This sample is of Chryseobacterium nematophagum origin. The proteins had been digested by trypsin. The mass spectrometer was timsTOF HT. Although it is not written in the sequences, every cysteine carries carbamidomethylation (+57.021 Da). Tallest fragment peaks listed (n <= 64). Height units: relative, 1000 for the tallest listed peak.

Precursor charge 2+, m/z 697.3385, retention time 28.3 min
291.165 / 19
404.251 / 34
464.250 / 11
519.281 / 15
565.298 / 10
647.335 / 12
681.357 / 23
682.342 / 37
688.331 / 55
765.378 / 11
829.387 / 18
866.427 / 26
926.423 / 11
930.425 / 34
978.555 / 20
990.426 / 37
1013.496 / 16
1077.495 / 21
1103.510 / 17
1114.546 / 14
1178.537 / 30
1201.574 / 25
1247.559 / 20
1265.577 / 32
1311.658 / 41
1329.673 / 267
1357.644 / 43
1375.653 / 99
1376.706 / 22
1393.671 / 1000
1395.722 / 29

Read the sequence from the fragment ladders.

With a charge of 2+, the precursor at m/z 697.3385 amounts to 1392.662 Da as a neutral molecule.

In the y series, reading runs from the C-terminus and begins at water plus a proton (19.018):
y? 291.165: +272.147 = a stretch of undetermined residues
y? 404.251: +113.086 = L/I
y? 519.281: +115.030 = D
y? 682.342: +163.061 = Y
y? 930.425: +248.083 = a gap that may be M(+15.99) + T (this step gives no order)
y? 1077.495: +147.070 = F
y? 1178.537: +101.042 = T
y? 1265.577: +87.040 = S
Whole peptide (MH+) minus the last y ion: 128.09 = K

Series: b; read from: N-terminus; start: a proton (1.007):
b? 464.250: +463.243 = a stretch of undetermined residues
b? 565.298: +101.048 = T
b? 990.426: +425.128 = a stretch of undetermined residues
b? 1103.510: +113.084 = L/I
b? 1247.559: +144.049 = a gap that may be G + S (this step gives no order)
Last b ion to whole peptide (MH+, less water): 128.10 = K

b 565.298 plus y 682.342 differs from the neutral mass plus two protons by 147.04 = M(+15.99)

Combined: KSTFTM[+15.9949]YDL<gap 144.049>K. These steps give only the mass of each gap. Any L could be I.

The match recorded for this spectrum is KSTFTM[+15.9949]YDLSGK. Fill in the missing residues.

- SG: calculated 144.053, observed 144.049
Total: 1392.660 Da calculated, 1392.662 Da from the precursor.

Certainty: very high, 99%
Peak identities:
y3 291.165
y4 404.251
b4 464.250
y5 519.281
b5 565.298
y6 682.342
p-H2O++ 688.331
y7-CH4SO 765.378
y8-CH4SO 866.427
b8-CH4SO 926.423
y8 930.425
b8 990.426
y9-CH4SO 1013.496
y9 1077.495
b9 1103.510
y10-CH4SO 1114.546
y10 1178.537
y11-CH4SO 1201.574
b11 1247.559
y11 1265.577
p 1393.671